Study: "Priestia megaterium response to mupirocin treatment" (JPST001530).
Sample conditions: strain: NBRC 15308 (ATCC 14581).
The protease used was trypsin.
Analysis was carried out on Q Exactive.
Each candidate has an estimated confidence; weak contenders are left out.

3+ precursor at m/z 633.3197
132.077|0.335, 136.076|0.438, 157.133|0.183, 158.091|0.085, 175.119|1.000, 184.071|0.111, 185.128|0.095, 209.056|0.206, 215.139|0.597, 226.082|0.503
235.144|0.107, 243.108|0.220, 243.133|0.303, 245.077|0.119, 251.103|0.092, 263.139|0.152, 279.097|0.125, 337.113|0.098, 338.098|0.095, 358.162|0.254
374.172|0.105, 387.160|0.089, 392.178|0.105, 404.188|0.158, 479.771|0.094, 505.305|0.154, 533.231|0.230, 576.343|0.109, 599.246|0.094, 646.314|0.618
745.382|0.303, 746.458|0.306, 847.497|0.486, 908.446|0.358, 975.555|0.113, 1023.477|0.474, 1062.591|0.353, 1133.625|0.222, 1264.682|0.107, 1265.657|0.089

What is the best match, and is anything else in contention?
NQEYVMASQTLGATTKR
How sure: 0.99
Alternative assignments: none found

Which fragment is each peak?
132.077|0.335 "?", 136.076|0.438 "imm Y", 157.133|0.183 "?", 158.091|0.085 "y1-NH3", 175.119|1.000 "y1", 184.071|0.111 "?", 185.128|0.095 "?", 209.056|0.206 "?", 215.139|0.597 "internal-TL", 226.082|0.503 "b2-NH3"
235.144|0.107 "internal-YV-CO", 243.108|0.220 "b2", 243.133|0.303 "?", 245.077|0.119 "?", 251.103|0.092 "?", 263.139|0.152 "internal-YV", 279.097|0.125 "?", 337.113|0.098 "?", 338.098|0.095 "?", 358.162|0.254 "?"
374.172|0.105 "internal-EYV-H2O", 387.160|0.089 "?", 392.178|0.105 "internal-EYV", 404.188|0.158 "?", 479.771|0.094 "y9-NH3²⁺", 505.305|0.154 "y4", 533.231|0.230 "?", 576.343|0.109 "y5", 599.246|0.094 "?", 646.314|0.618 "?"
745.382|0.303 "?", 746.458|0.306 "y7", 847.497|0.486 "y8", 908.446|0.358 "?", 975.555|0.113 "y9", 1023.477|0.474 "?", 1062.591|0.353 "y10", 1133.625|0.222 "y11", 1264.682|0.107 "?", 1265.657|0.089 "?"
Probable co-eluting peptide: IEDYVIENDR [z=2] - b2 243.133, b3 358.162, y3 404.188, y4 533.231, y5 646.314, y6 745.382, y7 908.446, y8 1023.477